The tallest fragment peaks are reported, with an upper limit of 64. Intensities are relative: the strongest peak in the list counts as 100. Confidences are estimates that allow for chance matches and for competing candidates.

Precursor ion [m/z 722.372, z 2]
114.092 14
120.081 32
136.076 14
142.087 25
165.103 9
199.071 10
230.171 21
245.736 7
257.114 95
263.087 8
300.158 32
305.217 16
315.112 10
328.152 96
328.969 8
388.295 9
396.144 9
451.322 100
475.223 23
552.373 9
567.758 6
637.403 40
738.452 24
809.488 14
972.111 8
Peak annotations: 114.092 a1 | 120.081 immonium F | 142.087 b1 | 257.114 b2 | 300.158 a3 | 305.217 intact tag | 328.152 b3 | 451.322 y1 | 475.223 b4 | 637.403 y2 | 738.452 y3 | 809.488 y4
Proposed peptide: [Acetyl]-VDAFC[Carbamidomethyl]ATWK[TMTpro] [almost certain, 99%]
Mods: acetylation on the N-terminus, carbamidomethylation on C5 and a TMTpro tag on K9 | Elemental formula: C60[13C]7H99N13[15N]2O18S | Explained intensity: 80% | Backbone bonds with an ion: 8 of 8 | Organism: Mus musculus | Residues whose order the peaks leave open: none

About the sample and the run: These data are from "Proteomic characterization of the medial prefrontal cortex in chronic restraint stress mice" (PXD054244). Sample species: Mus musculus. Recorded for this sample: material: medial prefrontal cortex. Cleaved with trypsin. Instrument for these spectra: Orbitrap Fusion Lumos.